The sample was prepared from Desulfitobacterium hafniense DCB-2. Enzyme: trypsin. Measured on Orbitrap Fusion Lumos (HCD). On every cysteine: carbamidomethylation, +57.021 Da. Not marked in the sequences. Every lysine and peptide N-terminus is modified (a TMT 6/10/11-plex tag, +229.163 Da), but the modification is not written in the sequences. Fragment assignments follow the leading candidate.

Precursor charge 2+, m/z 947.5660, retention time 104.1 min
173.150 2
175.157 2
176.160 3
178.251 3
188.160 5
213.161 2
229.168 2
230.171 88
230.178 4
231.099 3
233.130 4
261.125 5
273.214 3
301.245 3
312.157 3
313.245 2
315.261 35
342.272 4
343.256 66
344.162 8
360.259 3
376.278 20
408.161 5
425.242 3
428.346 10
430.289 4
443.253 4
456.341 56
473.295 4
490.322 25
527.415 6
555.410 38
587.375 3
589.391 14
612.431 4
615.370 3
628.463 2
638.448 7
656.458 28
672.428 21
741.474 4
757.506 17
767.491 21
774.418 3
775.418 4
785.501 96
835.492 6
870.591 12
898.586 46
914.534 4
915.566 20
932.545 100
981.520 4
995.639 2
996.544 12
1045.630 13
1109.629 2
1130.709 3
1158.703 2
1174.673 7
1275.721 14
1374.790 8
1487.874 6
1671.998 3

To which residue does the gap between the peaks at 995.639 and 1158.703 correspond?
The two peaks differ by 163.064; this matches tyrosine (Y), residue mass 163.063.

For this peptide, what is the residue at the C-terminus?
That is lysine (K).

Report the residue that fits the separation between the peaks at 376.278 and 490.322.
Difference 114.044, in line with asparagine (N) (residue mass 114.043).

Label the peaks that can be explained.
internal IV at 213.16 | intact tag at 230.17 | internal TE at 231.10 | internal PY-CO at 233.13 | internal PY at 261.13 | a_1 at 315.26 | b_1 at 343.26 | y_1 at 376.28 | internal PYM(+15.99) at 408.16 | a_2 at 428.35 | internal IVTE at 443.25 | b_2 at 456.34 | y_2-NH3 at 473.30 | y_2 at 490.32 | a_3 at 527.42 | b_3 at 555.41 | y_3 at 589.39 | a_4 at 628.46 | b_4-H2O at 638.45 | b_4 at 656.46 | y_4-CH4SO at 672.43 | a_5 at 757.51 | b_5-H2O at 767.49 | b_5 at 785.50 | y_5-CH4SO at 835.49 | a_6 at 870.59 | b_6 at 898.59 | parent-CH4SO²⁺ at 915.57 | y_6-CH4SO at 932.55 | b_7 at 995.64 | y_6 at 996.54 | y_7-CH4SO at 1045.63 | y_7 at 1109.63 | a_8 at 1130.71 | b_8 at 1158.70 | y_8-CH4SO at 1174.67 | y_9-CH4SO at 1275.72 | y_10-CH4SO at 1374.79 | y_11-CH4SO at 1487.87

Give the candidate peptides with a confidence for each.
IIVTEIPYM(+15.99)VNK
Posterior probability: 0.99